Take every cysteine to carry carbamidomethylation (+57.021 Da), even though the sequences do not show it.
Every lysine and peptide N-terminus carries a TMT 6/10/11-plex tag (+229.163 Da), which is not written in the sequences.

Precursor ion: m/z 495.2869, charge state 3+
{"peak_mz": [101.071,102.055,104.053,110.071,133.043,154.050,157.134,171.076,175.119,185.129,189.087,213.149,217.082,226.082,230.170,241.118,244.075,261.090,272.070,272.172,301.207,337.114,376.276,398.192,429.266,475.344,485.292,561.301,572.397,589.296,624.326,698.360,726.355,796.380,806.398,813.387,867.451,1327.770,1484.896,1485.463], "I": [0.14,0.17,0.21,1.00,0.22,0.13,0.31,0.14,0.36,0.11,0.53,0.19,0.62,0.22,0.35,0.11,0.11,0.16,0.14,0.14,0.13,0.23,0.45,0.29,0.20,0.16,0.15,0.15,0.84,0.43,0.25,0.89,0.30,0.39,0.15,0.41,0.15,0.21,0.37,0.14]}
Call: AQCHSVPVK
Certainty: 99%
Modified residues: only the fixed ones | Molecular formula: C59[13C]8H112N16[15N]2O17S | Monoisotopic mass: 1482.8383 Da | Precursor mass error: +0.4 ppm | Bond coverage: 8 of 8 | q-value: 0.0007 | Species: Homo sapiens | Order taken from the database: none
Annotation:
| m/z | ion |
|---|---|
| 376.276 | y1 |
| 475.344 | y2 |
| 572.397 | y3 |
| 301.207 | b1 |
| 429.266 | b2 |
| 589.296 | b3 |
| 726.355 | b4 |
| 813.387 | b5 |
| 398.192 | b5-18^2+ |
| 561.301 | a3 |
| 698.360 | a4 |
| 101.071 | Q immonium |
| 110.071 | H immonium |
| 133.043 | C(cam) immonium |
| 230.170 | cleaved tag |

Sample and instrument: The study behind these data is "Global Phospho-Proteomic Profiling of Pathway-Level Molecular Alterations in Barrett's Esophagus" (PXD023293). The sample originates from Homo sapiens. Digest: trypsin. Instrument for these spectra: Q Exactive HF-X. Where isotope peaks gave a fragment's charge, it was converted to its singly charged m/z.